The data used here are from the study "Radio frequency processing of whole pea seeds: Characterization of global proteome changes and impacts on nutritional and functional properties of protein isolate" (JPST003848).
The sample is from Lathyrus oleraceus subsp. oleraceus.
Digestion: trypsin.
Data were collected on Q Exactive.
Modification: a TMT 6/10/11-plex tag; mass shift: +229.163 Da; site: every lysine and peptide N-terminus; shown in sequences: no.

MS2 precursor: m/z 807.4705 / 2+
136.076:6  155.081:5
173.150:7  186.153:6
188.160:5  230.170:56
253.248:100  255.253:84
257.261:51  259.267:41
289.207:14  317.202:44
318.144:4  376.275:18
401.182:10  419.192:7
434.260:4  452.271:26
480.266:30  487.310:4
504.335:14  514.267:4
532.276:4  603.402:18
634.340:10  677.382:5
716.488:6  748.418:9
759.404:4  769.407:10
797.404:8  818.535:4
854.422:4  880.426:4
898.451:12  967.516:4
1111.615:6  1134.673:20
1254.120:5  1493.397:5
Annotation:
230.17 → cleaved tag
317.20 → b1
480.27 → b2
452.27 → a2
1134.67 → y8
376.28 → y1
603.40 → y3
504.34 → y2
289.21 → a1
898.45 → b6
634.34 → b4
769.41 → a5
797.40 → b5
419.19 → int PGYT
136.08 → Y immonium
716.49 → y4
318.14 → int YPG
532.28 → int PGYTI
487.31 → y2-17
Peptide matches:
1. SYPGYTIVQK 0.99
Mods: only the fixed ones | Chemical formula: C70[13C]8H122N14[15N]2O20 | Calculated monoisotopic mass: 1612.9230 Da | Cleavages seen: 8 of 9 | From protein: Homogentisate 1,2-dioxygenase (KIW84_044122, A0A9D4XK84) | Precursor neutral mass: 1612.926 Da | Order not shown by the fragments: P3-G4